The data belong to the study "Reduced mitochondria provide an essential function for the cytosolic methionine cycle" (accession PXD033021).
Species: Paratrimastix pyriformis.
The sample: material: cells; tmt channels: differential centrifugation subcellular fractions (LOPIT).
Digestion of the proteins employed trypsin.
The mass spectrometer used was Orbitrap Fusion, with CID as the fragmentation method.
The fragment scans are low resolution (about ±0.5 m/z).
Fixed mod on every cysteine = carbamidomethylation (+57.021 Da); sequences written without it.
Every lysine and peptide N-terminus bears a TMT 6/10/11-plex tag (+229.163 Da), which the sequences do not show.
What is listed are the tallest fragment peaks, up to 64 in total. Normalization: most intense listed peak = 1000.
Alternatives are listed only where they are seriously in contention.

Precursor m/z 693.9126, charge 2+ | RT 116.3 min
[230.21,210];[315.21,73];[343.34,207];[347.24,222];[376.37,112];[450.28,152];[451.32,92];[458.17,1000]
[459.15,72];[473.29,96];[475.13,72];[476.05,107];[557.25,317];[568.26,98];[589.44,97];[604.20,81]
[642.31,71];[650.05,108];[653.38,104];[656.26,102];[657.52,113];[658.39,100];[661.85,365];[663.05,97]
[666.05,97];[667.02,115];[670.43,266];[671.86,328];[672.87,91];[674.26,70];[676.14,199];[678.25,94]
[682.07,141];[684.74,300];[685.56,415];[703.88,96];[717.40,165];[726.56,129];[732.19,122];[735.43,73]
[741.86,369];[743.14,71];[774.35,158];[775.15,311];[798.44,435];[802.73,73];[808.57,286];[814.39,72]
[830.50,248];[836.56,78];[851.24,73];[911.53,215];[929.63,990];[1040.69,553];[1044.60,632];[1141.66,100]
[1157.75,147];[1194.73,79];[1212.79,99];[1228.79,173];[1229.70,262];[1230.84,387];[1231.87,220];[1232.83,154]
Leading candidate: LDVLQLETAR (confident)
Modified residues: only the fixed ones
Molecular formula: C58[13C]4H108N15[15N]O19
Calculated mass: 1385.8081 Da
Share of listed intensity explained: 48%
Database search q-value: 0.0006
From protein: Nucleoprotein TPR (PAPYR_4421, A0ABQ8UKC9)
Location: 1286-1295
Taxon: Paratrimastix pyriformis
Neutral mass: 1385.811 Da
Peak labels:
315.21	a1
343.34	b1
347.24	y3
458.17	b2
476.05	y4
557.25	b3
589.44	y5
642.31	a4
670.43	b4
684.74	precursor-H2O 2+
717.40	y6
798.44	b5
830.50	y7
911.53	b6
929.63	y8
1040.69	b7
1044.60	y9
1141.66	b8
1194.73	b9-H2O
1212.79	b9